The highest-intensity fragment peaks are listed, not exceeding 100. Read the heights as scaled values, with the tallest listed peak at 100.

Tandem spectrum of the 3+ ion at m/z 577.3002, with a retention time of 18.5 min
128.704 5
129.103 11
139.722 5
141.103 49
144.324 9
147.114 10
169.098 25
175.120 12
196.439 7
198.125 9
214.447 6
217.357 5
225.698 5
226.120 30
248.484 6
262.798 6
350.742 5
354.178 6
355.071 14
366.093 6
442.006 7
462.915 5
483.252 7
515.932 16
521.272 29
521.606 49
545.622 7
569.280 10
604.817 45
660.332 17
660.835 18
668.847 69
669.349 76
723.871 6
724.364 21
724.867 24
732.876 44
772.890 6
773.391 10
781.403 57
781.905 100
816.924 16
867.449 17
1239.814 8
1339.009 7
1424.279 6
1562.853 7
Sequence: PAPQQGQRPGPQQGQR
Confidence: 90%
Modified residues: none; Molecular formula: C71H116N28O23; Theoretical neutral mass: 1728.8768 Da; Precursor error: +1.1 ppm; Matched intensity: 80%; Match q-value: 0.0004; Protein match: Splicing factor proline/glutamine-rich (sfpq, A0A671YVS8); Taxon: Sparus aurata
Peak assignments:
175.120,y1+
867.449,y8+
604.817,y11++
668.847,y12++
732.876,y13++
781.403,y14++
521.272,y14+++
816.924,y15++
169.098,b2+
660.332,y12-NH3++
724.364,y13-NH3++
772.890,y14-NH3++
141.103,a2+
198.125,int(PQ-CO)
226.120,int(PQ)
354.178,int(PQQ)
521.606,y14+++ 13C
660.835,y12-NH3++ 13C
669.349,y12++ 13C
724.867,y13-NH3++ 13C
773.391,y14-NH3++ 13C
781.905,y14++ 13C

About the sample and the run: The biological source of the sample is Sparus aurata. The sample: material: skin mucus; treatment: hypoxia. Peptides were produced with trypsin as the protease. The mass spectrometer used for acquisition was Q Exactive.